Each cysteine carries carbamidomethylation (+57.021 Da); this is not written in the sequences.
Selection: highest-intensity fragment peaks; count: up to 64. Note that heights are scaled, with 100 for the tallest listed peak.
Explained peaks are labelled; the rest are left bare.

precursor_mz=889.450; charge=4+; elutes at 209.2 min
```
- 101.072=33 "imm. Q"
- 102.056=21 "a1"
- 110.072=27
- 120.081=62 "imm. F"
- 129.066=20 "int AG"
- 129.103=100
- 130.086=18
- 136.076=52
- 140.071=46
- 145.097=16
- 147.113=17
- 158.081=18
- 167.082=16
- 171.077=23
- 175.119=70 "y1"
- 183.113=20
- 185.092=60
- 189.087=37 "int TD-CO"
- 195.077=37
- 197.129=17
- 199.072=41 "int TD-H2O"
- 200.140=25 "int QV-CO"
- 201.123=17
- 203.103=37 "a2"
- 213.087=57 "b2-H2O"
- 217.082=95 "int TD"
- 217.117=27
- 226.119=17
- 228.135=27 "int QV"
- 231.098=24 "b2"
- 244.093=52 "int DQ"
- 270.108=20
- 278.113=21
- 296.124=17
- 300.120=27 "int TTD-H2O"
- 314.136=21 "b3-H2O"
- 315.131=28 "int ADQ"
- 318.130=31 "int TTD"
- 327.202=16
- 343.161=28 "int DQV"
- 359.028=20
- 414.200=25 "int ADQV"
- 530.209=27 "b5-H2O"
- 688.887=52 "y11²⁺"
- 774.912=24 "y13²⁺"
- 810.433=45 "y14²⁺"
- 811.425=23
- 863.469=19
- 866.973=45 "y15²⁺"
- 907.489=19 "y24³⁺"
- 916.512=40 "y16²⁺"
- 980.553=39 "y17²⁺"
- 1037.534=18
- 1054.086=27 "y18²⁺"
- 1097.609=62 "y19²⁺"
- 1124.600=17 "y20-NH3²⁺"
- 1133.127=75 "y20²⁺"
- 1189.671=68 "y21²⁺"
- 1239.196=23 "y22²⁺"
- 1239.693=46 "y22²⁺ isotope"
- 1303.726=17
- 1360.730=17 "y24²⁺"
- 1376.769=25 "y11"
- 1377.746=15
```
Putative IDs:
1. ETTDTDTADQVIASFKVLAGDKNFITAEELRR 0.90
Elemental formula: C153H248N42O55
Calculated mass: 3553.7900 Da
Protein match: Alpha-actinin-4 (ACTN4, O43707)
Protein positions: 838-869

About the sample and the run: Species of origin: Homo sapiens. Conditions of this sample: material: peripheral blood mononuclear cells; treatment: inflammatory stimulation plus dexamethasone; extract: nuclear proteins; method: Q Exactive LC-MS/MS. Enzymatic digestion was performed using trypsin. The fragmentation method was HCD.